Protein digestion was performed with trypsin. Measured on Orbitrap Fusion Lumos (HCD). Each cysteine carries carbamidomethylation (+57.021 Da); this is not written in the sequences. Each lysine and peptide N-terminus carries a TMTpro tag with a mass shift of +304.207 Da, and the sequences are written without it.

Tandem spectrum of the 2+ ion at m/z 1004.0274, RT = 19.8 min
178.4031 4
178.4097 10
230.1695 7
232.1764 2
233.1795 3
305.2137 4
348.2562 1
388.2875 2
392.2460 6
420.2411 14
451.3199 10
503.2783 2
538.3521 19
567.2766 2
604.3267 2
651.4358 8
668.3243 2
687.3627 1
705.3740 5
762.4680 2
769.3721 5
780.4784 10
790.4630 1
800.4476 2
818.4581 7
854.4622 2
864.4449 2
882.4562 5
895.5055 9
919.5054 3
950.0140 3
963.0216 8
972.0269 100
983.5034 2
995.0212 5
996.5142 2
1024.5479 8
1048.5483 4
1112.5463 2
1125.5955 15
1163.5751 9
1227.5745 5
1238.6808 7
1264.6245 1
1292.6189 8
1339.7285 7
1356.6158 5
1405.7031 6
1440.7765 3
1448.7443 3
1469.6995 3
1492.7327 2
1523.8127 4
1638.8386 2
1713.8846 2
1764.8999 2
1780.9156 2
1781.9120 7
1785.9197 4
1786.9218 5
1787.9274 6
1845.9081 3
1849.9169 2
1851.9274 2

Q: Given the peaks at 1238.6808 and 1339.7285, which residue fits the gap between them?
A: Observed 101.0477, residue mass 101.0477, matched to threonine (T).

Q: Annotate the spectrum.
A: 451.3199 -> y1; 538.3521 -> y2; 651.4358 -> y3; 780.4784 -> y4; 895.5055 -> y5; 1024.5479 -> y6; 1125.5955 -> y7; 1238.6808 -> y8; 1339.7285 -> y9; 1440.7765 -> y10; 420.2411 -> b1; 567.2766 -> b2; 668.3243 -> b3; 769.3721 -> b4; 882.4562 -> b5; 983.5034 -> b6; 1112.5463 -> b7; 1227.5745 -> b8; 1356.6158 -> b9; 1469.6995 -> b10; 762.4680 -> y4-H2O; 1523.8127 -> y11-CH4SO; 503.2783 -> b2-CH4SO; 604.3267 -> b3-CH4SO; 705.3740 -> b4-CH4SO; 818.4581 -> b5-CH4SO; 864.4449 -> b5-H2O; 919.5054 -> b6-CH4SO; 1048.5483 -> b7-CH4SO; 1163.5751 -> b8-CH4SO; 1292.6189 -> b9-CH4SO; 1405.7031 -> b10-CH4SO; 1492.7327 -> b11-CH4SO; 392.2460 -> a1; 854.4622 -> a5; 972.0269 -> prec-CH4SO++; 995.0212 -> prec-H2O++; 305.2137 -> intact tag

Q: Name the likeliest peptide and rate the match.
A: DM[+15.9949]TTITEDEISK
Probability: 99%

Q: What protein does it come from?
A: Splicing factor Cactin (CACTIN, Q8WUQ7), residues 365 to 376.

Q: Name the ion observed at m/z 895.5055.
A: m/z 895.5055: y5, the last 5 residues (DEISK), charge 1+.

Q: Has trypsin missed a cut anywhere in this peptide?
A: None were missed.

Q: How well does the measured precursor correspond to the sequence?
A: The theoretical m/z is 1004.0260, which gives an error of +1.4 ppm.